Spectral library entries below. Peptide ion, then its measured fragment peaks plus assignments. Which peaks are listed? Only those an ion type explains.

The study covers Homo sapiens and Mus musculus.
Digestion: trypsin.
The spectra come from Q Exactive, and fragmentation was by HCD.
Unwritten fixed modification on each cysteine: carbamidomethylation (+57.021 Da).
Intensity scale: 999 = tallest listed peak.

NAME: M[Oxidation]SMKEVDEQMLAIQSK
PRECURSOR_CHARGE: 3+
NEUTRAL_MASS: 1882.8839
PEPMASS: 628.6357
# mz	Abundance	Ion
130.087	126	y1-NH3
147.113	209	y1
234.145	293	y2
235.075	119	b2
313.187	107	internal-AIQ
316.170	85	internal-MLA
344.194	188	y3-H2O
345.177	251	y3-NH3
362.204	300	y3
366.115	91	b3
475.289	407	y4
483.703	186	b8^2
539.221	82	b9-NH3^2
546.326	999	y5
547.729	233	b9^2
659.411	793	y6
722.322	173	b6
790.453	506	y7
837.346	230	b7
901.482	123	y8-NH3
966.387	167	b8
1094.443	203	b9
//
Estimated confidence: very likely
Other contenders: MSM[Oxidation]KEVDEQMLAIQSK [long shot]

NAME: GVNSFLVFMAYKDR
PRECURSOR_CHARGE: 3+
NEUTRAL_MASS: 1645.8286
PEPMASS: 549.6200
# mz	Abundance	Ion
120.081	484	imm F
129.103	999	a2
136.076	274	imm Y
157.097	167	b2
175.119	514	y1
465.729	80	y7^2
515.271	76	y8^2
571.807	82	y9^2
581.305	92	y4
652.341	198	y5
783.382	214	y6
930.450	413	y7
1029.518	219	y8
1142.609	109	y9
//
Estimated confidence: near certain